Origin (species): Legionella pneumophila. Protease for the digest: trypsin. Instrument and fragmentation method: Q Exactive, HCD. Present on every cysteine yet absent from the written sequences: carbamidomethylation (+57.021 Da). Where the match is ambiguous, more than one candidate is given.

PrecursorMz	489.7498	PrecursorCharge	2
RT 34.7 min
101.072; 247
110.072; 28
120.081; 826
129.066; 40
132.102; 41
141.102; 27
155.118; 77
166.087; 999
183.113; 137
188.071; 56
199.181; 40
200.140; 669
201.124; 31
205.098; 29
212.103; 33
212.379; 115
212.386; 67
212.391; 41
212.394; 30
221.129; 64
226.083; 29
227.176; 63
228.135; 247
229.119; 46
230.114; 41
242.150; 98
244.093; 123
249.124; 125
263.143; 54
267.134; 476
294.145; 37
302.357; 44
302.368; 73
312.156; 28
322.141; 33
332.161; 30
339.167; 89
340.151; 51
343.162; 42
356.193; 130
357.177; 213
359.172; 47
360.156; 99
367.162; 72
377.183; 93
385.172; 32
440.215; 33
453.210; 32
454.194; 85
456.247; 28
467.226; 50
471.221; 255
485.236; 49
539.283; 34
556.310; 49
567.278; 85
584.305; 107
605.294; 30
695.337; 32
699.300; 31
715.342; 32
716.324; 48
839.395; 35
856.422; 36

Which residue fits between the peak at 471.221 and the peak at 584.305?
Gap of 113.084 observed, consistent with residue mass 113.084 for leucine or isoleucine (L/I).

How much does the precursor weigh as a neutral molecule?
977.485 Da = 2 × (m/z − 1.00728).

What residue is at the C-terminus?
F = phenylalanine.

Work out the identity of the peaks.
166.087: y1 +F, 267.134: y2 +T, 228.135: b2 +NL, 356.193: b3 +Q, 471.221: b4 +D, 584.305: b5 +L, 249.124: y2-H2O, 377.183: y3-H2O, 605.294: y5-H2O, 339.167: b3-NH3, 453.210: b4-H2O, 454.194: b4-NH3, 567.278: b5-NH3, 695.337: b6-NH3, 200.140: a2, 556.310: a5, 201.124: int DL-CO, 212.103: int QT-H2O, 229.119: int DL, 230.114: int QT, 242.150: int LQ, 244.093: int QD, 357.177: int LQD, 485.236: int QDLQ, 101.072: Imm-Q, 120.081: Imm-F

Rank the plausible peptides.
NLQDLQTF
Probability correct: 99%
Not ruled out: n/a

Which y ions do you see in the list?
y1 and y2.